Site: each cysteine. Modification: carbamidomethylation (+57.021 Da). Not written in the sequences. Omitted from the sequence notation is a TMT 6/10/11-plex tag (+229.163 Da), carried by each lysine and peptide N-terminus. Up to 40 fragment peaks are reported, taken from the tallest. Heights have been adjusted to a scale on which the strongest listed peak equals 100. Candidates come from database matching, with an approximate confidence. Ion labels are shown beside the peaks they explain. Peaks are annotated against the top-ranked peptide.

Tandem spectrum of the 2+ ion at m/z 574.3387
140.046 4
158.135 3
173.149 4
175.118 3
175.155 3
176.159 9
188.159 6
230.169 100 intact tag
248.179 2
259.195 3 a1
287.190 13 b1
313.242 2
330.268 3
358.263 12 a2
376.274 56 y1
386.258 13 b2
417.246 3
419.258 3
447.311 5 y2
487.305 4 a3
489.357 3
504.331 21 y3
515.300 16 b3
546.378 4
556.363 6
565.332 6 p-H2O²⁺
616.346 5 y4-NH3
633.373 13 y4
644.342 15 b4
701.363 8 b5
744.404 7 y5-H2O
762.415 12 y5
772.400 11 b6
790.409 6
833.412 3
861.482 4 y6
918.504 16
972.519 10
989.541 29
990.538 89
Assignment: GVEEGAK (very strong, 99%)
Calculated mass: 1146.6650 Da
Intensity explained: 61%
Bond coverage: 6 of 6
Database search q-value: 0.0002
Source protein: 10-formyltetrahydrofolate dehydrogenase (NEMVEDRAFT_v1g200699, A7RQR3)
Location: 737-743
Precursor neutral mass: 1146.663 Da

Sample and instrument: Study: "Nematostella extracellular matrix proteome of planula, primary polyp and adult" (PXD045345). The sample is from Nematostella vectensis. Digestion of the proteins employed trypsin. The experiment used Q Exactive as its mass spectrometer.